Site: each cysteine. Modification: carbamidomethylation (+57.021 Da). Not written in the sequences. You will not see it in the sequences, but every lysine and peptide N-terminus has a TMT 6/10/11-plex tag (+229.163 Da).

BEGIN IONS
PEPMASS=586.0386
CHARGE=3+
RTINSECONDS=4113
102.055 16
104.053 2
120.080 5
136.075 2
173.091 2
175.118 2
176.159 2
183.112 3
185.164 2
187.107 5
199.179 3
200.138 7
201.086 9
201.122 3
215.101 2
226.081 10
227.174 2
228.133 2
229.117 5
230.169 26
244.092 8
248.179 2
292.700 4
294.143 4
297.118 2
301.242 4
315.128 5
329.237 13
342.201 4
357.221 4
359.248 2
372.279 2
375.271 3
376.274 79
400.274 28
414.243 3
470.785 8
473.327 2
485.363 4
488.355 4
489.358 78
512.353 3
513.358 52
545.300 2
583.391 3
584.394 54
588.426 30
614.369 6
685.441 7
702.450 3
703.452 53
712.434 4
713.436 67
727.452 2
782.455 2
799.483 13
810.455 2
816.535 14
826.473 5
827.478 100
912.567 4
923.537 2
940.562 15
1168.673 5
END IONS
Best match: VAIAENLLDVIK
ID confidence: 99%
Chemical formula: C75[13C]8H144N16[15N]2O22; Monoisotopic mass: 1755.0912 Da; Mass error: +1.6 ppm; Explained intensity: 90%; Backbone bonds with an ion: 11 of 11; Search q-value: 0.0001; Protein match: Protein ELYS (AHCTF1, Q8WYP5); Position in protein: 1666-1677; Protein's organism: Homo sapiens
Peak assignments:
* 102.055 = imm E
* 173.091 = internal AE-CO
* 187.107 = internal DV-CO
* 199.179 = internal LL-CO
* 200.138 = internal NL-CO
* 201.086 = internal AE
* 201.122 = internal LD-CO
* 215.101 = internal DV
* 226.081 = internal EN-H2O
* 227.174 = internal LL
* 228.133 = internal NL
* 229.117 = internal LD
* 230.169 = cleaved tag
* 244.092 = internal EN
* 297.118 = internal AEN-H2O
* 301.242 = a1
* 315.128 = internal AEN
* 329.237 = b1
* 342.201 = internal LLD
* 359.248 = y1-NH3
* 372.279 = a2
* 376.274 = y1
* 400.274 = b2
* 485.363 = a3
* 489.358 = y2
* 513.358 = b3
* 584.394 = b4
* 588.426 = y3
* 685.441 = y4-H2O
* 703.452 = y4
* 713.436 = b5
* 799.483 = a6
* 810.455 = b6-NH3
* 816.535 = y5
* 827.478 = b6
* 912.567 = a7
* 923.537 = b7-NH3
* 940.562 = b7
* 1168.673 = b9

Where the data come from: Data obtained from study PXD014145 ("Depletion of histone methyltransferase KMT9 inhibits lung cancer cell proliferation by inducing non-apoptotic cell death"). This one is from Homo sapiens. The sample: strain: A549; material: cells; time: 3 days after transfection; medium: DMEM with 10% fetal calf serum; mixed conditions: siControl and siKMT9alpha knock-down, 4 replicates each. Peptides were generated by digestion with trypsin. Spectra were recorded on Q Exactive using HCD fragmentation.